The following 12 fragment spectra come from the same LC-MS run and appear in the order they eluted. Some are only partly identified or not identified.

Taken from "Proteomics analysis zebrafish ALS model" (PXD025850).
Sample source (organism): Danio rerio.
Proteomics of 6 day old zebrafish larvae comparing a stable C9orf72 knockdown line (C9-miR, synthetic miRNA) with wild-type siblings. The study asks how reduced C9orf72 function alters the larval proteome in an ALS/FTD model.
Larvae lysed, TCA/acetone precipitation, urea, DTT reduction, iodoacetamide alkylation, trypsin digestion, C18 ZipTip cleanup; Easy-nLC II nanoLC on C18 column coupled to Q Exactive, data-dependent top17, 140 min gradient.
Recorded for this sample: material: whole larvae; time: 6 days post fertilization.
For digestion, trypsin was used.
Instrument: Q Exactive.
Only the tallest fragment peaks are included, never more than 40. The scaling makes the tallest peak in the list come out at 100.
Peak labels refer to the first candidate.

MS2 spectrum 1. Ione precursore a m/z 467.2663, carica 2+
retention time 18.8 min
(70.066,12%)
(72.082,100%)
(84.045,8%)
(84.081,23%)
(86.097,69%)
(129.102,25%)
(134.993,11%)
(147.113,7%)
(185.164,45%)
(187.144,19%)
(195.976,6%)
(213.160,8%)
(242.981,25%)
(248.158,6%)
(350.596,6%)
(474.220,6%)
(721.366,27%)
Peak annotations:
147.113	y1
248.158	y2
721.366	y6
213.160	b2
129.102	y1-H2O
185.164	a2
474.220	internal TDKE
72.082	imm V
84.045	imm E-H2O
84.081	imm K-NH3
86.097	imm L/I
ID: VLTDKETK
Match confidence: about even, 45%

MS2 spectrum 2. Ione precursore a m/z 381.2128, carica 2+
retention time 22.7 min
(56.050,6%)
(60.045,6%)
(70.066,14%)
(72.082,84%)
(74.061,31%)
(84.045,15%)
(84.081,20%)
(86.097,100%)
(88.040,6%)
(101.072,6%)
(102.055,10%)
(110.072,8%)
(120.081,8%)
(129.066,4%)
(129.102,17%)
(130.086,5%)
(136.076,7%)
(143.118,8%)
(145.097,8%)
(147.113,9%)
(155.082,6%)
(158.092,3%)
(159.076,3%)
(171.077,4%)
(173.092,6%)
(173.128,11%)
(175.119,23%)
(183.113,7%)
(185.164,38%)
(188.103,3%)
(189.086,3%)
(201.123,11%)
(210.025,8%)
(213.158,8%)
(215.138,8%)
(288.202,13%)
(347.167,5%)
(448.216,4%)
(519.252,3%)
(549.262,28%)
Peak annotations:
175.119	y1
448.216	y4
549.262	y5
213.158	b2
158.092	y1-NH3
185.164	a2
145.097	internal TA-CO
155.082	internal TA-H2O
159.076	internal AS
173.092	internal TA
173.128	internal VT-CO
183.113	internal VT-H2O
201.123	internal VT
60.045	imm S
72.082	imm V
74.061	imm T
86.097	imm L/I
88.040	imm D
ID: LVTASDR
Match confidence: less likely, 25%

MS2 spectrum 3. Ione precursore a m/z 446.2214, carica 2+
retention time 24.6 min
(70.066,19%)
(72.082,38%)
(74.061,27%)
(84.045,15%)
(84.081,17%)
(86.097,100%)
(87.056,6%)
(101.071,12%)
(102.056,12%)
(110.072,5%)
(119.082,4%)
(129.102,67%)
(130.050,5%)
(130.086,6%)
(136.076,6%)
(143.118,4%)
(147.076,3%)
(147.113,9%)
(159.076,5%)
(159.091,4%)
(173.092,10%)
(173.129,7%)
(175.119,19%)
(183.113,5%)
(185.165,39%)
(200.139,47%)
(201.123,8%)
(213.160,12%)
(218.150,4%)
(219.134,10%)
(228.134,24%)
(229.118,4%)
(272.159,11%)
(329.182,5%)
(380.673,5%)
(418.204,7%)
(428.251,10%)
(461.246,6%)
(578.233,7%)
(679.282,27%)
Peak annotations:
175.119	y1
418.204	y4
578.233	y5
679.282	y6
213.160	b2
380.673	y7-H2O++
185.165	a2
173.129	internal VT-CO
183.113	internal VT-H2O
201.123	internal VT
72.082	imm V
74.061	imm T
86.097	imm L/I
ID: IVTC(cam)GADR
Match confidence: more likely than not, 70%

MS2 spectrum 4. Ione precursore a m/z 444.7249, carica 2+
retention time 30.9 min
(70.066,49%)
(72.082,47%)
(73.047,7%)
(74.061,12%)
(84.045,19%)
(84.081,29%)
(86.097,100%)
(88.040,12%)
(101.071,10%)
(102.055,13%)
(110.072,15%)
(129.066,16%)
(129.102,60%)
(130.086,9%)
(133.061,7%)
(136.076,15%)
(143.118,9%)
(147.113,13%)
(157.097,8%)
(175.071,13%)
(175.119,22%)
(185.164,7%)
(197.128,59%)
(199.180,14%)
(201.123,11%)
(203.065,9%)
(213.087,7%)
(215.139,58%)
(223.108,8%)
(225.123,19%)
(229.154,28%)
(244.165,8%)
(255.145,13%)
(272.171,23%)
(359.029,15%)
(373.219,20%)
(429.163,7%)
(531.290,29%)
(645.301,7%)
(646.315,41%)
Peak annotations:
175.119	y1
272.171	y2
373.219	y3
531.290	y5
646.315	y6
255.145	y2-NH3
225.123	b2-H2O
102.055	a1
215.139	a2
175.071	internal DS-CO
203.065	internal DS
70.066	imm P
74.061	imm T
84.045	imm E-H2O
86.097	imm L/I
88.040	imm D
ID: EIDSATPR
Match confidence: highly likely, 90%
Modifications: none
Cleavages seen: 5 of 7
Protein: Titin isoform X1 (ttn.2, A0AC58GHF7)
Location: 23445-23452

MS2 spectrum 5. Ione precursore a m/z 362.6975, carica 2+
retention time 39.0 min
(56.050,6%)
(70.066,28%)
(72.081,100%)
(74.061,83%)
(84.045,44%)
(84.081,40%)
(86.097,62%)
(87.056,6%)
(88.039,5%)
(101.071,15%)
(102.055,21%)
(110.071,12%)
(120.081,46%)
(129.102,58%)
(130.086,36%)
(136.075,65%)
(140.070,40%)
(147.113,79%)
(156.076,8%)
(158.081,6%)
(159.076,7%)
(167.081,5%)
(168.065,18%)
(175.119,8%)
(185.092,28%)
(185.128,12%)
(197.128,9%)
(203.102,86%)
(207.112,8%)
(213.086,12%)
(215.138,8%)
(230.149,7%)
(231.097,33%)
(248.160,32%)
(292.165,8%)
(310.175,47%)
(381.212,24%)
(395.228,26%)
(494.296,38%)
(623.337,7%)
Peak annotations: no ion series assigned
ID: unidentified

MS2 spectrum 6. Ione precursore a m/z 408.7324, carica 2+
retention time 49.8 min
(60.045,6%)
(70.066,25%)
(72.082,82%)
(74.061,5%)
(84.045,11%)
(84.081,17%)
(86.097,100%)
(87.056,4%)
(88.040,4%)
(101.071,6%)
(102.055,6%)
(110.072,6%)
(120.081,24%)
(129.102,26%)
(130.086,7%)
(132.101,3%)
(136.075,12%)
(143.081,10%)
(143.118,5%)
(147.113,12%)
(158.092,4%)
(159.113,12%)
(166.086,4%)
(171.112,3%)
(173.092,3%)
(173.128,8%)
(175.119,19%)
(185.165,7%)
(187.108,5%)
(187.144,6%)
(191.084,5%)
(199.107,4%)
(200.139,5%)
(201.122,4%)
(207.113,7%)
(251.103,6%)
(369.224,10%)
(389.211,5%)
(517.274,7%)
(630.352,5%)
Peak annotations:
175.119	y1
389.211	y3
517.274	y4
630.352	y5
187.108	b2
158.092	y1-NH3
159.113	a2
173.128	internal SL-CO
201.122	internal SL
60.045	imm S
72.082	imm V
84.045	imm Q-NH3
86.097	imm L/I
88.040	imm D
101.071	imm Q
ID: VSLQVDR
Match confidence: about even, 45%

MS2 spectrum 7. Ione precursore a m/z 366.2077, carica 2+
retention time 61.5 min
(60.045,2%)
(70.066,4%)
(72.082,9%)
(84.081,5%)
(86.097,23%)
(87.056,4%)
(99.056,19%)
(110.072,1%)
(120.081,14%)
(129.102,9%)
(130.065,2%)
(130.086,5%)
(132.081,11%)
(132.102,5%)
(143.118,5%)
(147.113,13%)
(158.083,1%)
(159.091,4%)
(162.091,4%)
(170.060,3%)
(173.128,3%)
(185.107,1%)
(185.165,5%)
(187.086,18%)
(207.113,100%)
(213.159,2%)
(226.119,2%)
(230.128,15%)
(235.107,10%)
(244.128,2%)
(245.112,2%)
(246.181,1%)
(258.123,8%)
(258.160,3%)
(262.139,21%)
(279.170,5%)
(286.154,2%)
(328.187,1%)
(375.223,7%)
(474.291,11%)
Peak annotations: no ion series assigned
ID: unknown

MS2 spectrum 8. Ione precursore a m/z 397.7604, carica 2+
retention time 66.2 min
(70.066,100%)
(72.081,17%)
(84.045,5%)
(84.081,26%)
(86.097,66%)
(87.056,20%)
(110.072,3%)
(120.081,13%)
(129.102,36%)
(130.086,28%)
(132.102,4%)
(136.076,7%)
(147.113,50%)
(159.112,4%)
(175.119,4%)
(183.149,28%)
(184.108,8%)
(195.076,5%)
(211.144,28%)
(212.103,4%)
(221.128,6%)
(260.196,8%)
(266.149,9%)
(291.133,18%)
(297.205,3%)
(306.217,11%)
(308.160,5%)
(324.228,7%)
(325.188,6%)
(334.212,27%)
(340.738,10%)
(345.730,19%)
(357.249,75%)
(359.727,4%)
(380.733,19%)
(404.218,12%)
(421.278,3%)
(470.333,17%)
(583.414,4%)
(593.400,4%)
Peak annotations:
147.113	y1
260.196	y2
357.249	y3
470.333	y4
583.414	y5
340.738	y6++
212.103	b2
325.188	b3
129.102	y1-H2O
130.086	y1-NH3
195.076	b2-NH3
308.160	b3-NH3
87.056	a1
184.108	a2
183.149	internal PI-CO
211.144	internal PI
324.228	internal PII
421.278	internal PIIP
70.066	imm P
84.081	imm K-NH3
86.097	imm L/I
ID: NPIIPLK
Match confidence: highly likely, 95%
Modifications: none
Cleavages seen: 6 of 6
Protein: Myomesin-2 isoform X1 (myom2b, A0AC58H3X5)
Location: 972-978

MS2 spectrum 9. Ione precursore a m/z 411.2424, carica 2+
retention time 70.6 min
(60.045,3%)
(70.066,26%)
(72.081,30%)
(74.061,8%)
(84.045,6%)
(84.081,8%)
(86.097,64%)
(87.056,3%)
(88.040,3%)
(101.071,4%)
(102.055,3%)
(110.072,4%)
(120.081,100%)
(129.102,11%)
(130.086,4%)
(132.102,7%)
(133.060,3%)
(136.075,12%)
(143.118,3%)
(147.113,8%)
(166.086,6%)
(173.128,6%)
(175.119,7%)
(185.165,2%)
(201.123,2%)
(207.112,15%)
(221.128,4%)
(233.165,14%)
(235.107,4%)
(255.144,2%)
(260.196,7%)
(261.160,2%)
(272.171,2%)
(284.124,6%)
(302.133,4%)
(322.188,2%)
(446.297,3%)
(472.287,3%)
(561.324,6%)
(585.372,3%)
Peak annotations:
147.113	y1
260.196	y2
446.297	y4
561.324	y5
261.160	b2
129.102	y1-H2O
130.086	y1-NH3
233.165	a2
284.124	internal DSV-H2O
302.133	internal DSV
60.045	imm S
72.081	imm V
84.081	imm K-NH3
86.097	imm L/I
88.040	imm D
120.081	imm F
ID: FLDSVIK
Match confidence: about even, 50%

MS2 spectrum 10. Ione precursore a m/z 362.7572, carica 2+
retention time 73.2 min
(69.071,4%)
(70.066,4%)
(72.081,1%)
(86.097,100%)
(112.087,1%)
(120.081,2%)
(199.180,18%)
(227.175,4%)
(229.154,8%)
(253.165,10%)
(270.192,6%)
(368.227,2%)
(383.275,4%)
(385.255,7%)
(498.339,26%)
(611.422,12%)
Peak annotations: no ion series assigned
ID: no confident match

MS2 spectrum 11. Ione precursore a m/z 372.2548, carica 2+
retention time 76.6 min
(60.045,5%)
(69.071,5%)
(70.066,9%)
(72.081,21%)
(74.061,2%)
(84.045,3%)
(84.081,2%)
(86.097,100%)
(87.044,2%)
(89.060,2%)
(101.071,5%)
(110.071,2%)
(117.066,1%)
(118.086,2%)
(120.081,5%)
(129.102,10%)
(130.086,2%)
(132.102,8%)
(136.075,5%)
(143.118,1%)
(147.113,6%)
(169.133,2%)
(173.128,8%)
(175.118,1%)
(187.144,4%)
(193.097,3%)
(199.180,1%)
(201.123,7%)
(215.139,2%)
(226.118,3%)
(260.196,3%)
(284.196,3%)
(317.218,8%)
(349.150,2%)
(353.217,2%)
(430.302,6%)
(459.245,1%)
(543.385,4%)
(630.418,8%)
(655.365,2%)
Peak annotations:
147.113	y1
260.196	y2
317.218	y3
430.302	y4
543.385	y5
630.418	y6
201.123	b2
129.102	y1-H2O
130.086	y1-NH3
173.128	a2
284.196	internal IIG
60.045	imm S
84.081	imm K-NH3
86.097	imm L/I
ID: ISIIGLK
Match confidence: highly likely, 95%
Modifications: none
Cleavages seen: 6 of 6

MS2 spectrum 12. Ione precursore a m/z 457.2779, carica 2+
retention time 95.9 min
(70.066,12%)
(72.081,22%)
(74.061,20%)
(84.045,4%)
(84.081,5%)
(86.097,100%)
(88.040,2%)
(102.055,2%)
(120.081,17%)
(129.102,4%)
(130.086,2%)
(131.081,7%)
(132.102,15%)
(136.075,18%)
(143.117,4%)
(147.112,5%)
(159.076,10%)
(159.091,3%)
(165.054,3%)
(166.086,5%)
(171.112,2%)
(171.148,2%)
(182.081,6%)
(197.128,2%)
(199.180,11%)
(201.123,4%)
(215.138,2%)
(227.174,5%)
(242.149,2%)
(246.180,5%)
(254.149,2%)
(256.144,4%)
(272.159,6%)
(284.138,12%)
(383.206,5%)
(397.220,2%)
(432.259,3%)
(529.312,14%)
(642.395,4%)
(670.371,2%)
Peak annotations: no ion series assigned
ID: unidentified